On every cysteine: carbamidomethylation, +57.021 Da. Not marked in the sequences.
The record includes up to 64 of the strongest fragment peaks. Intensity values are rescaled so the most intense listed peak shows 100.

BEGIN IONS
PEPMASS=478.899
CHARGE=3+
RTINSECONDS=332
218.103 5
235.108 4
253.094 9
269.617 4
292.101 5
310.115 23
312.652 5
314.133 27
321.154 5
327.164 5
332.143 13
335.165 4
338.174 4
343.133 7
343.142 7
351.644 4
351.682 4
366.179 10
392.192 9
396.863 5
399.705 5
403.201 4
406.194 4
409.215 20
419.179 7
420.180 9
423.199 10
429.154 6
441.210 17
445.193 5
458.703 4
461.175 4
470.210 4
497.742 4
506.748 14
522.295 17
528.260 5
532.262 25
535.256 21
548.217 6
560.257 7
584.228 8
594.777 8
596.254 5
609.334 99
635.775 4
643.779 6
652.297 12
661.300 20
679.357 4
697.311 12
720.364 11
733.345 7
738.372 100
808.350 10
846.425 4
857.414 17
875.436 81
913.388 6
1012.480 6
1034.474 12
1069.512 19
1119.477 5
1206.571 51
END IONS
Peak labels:
- int(AY), 235.108
- int(DH), 253.094
- int(DHG), 310.115
- y2-NH3, 321.154
- int(HGH), 332.143
- y2, 338.174
- b3, 366.179
- y3-NH3, 392.192
- y3, 409.215
- b4, 423.199
- y8-H2O^2, 497.742
- y8^2, 506.748
- y4, 522.295
- a5, 532.262
- y9^2, 535.256
- b5, 560.257
- y10-H2O^2, 594.777
- y5, 609.334
- y11-H2O^2, 652.297
- y11^2, 661.300
- b6, 697.311
- y6-H2O, 720.364
- y6, 738.372
- b7-H2O, 808.350
- y7-H2O, 857.414
- y7, 875.436
- b8, 913.388
- y8, 1012.480
- y9, 1069.512
- y10, 1206.571
Suggested sequence: IDHGHHESIAYR
Conf.: confident, 99%
Mods: none; Calculated monoisotopic mass: 1433.6800 Da; Explained intensity: 75%; Bonds covered: 10 of 11; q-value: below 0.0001; From protein: alkaline phosphatase (LOC516378, E1BJE3); Protein's organism: Bos taurus

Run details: Sample organism: Bos taurus. The proteins had been digested by trypsin. Data were collected on timsTOF Pro.